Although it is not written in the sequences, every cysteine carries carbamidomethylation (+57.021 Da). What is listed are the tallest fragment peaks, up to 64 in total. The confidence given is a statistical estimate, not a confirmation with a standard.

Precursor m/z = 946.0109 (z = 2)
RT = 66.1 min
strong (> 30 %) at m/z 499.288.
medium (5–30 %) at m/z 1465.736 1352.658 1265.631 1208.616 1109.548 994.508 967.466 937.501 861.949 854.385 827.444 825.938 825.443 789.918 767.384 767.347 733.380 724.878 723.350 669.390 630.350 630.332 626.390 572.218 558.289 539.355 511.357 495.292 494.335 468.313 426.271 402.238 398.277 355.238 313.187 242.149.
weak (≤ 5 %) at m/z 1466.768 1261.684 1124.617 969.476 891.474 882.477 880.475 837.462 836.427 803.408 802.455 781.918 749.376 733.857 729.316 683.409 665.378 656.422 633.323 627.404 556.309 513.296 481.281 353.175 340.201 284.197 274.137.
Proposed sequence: LGAAILSGVDNIHMPPGTK
Est. probability: 0.99
Theoretical neutral mass: 1890.0033 Da | Precursor mass error: +2.1 ppm | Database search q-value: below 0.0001 | Precursor neutral mass: 1890.007 Da
Fragment annotation: {"y5": 499.288, "a5": 398.277, "b6": 539.355, "b5": 426.271, "y7": 767.384, "b4": 313.187, "y13": 1352.658, "a6": 511.357, "y6": 630.332, "y12": 1265.631, "p-NH3++": 937.501, "y9": 994.508, "y4": 402.238, "y11": 1208.616, "y14": 1465.736, "y10": 1109.548, "y15++": 789.918, "y14++": 733.380, "b7": 626.390, "y16++ 13C": 825.938, "b3": 242.149, "y16++": 825.443, "b8": 683.409, "y5-H2O": 481.281, "b12": 1124.617, "y12++": 633.323, "y7-H2O": 749.376, "y8": 880.475, "b13": 1261.684}

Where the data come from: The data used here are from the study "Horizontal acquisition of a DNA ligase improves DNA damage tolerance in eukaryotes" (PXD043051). The sample was obtained from Adineta vaga. The sample: material: whole animal soluble protein extract. The peptides come from proteins digested with trypsin. Which instrument? timsTOF Pro.